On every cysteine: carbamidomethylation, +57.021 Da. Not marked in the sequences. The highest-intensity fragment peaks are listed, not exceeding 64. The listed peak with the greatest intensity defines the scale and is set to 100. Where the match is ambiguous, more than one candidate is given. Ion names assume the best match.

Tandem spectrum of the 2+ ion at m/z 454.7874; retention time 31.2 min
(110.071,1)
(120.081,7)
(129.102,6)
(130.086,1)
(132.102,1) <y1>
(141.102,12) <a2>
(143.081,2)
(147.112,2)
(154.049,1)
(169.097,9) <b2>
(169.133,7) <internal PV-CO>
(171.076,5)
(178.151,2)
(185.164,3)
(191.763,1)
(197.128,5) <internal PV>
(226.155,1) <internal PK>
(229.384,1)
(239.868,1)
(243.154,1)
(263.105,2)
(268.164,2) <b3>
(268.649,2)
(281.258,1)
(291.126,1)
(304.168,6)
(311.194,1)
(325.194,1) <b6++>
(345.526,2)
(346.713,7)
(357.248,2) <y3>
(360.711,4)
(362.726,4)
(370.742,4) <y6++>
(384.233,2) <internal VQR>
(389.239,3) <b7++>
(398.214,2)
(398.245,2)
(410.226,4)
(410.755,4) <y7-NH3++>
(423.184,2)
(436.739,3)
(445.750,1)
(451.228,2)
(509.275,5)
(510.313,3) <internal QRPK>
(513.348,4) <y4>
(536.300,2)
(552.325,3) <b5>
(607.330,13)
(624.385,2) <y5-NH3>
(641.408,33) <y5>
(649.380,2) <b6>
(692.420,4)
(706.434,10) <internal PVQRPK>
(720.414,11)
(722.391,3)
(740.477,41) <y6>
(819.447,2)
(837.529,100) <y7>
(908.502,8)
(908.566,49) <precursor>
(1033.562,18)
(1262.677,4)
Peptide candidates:
1) APVQRPKL - secure, 99%
Modified residues: none
Precursor error: -0.1 ppm
Bonds covered: 7 of 7
From protein: FERM domain-containing protein 8 (FRMD8, Q9BZ67)
Order not fixed by the main ion series: none

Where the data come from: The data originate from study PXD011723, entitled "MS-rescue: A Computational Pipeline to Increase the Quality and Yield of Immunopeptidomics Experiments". The material is from Homo sapiens. The sample: strain: Jurkat; material: cells; health: T-cell acute lymphoblastic leukemia; treatment: lysis with sodium deoxycholate; dose: 0.25% (w/v); extract: HLA class I immunoprecipitation (W6/32); fraction: pooled even fractions. Protease: none. Acquisition was done on Orbitrap Fusion Lumos.